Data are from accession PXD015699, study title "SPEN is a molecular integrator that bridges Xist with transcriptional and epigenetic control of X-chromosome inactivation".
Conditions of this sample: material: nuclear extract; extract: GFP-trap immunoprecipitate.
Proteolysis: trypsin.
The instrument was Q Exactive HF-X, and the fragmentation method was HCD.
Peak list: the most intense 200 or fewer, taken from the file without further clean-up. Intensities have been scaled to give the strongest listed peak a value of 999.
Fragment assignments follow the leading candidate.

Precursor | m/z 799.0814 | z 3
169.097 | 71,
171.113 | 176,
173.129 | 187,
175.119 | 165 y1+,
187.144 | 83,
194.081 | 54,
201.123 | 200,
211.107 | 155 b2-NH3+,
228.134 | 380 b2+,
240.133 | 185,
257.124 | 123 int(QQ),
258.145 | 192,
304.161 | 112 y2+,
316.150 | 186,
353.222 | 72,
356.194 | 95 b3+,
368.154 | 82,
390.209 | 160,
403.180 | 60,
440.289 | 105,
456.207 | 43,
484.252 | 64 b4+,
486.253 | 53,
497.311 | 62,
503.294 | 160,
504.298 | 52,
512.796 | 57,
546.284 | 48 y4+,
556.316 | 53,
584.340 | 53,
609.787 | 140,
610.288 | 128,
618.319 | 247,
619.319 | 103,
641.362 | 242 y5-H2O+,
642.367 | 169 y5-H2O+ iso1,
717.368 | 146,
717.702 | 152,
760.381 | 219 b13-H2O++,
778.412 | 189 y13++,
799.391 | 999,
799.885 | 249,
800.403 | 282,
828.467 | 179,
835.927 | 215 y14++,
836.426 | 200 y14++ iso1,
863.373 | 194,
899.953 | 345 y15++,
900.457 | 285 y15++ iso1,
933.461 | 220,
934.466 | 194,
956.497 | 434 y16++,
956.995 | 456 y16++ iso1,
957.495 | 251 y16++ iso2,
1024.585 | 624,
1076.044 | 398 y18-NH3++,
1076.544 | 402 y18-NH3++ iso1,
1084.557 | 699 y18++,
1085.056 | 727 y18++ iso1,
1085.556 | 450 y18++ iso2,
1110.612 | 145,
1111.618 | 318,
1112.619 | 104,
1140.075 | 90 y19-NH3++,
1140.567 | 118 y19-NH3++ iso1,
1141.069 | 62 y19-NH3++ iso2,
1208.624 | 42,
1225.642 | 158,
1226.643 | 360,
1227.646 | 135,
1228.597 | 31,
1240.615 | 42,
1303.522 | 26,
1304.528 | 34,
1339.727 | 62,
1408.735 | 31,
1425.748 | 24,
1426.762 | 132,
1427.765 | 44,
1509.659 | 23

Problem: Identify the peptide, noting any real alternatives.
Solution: VQQQLQDEVRQANAQLLEER
How sure: confident
Apparently also in the isolation window: AVSLDSPVSVGSGPPVK, 2+, precursor 798.44. Ions: 171.113: b2+ | 258.145: b3+ | 440.289: y4+ | 486.253: b5+ | 497.311: y5+ | 584.340: y6+ | 1110.612: y12+ | 1225.642: y13+ | 1425.748: y15+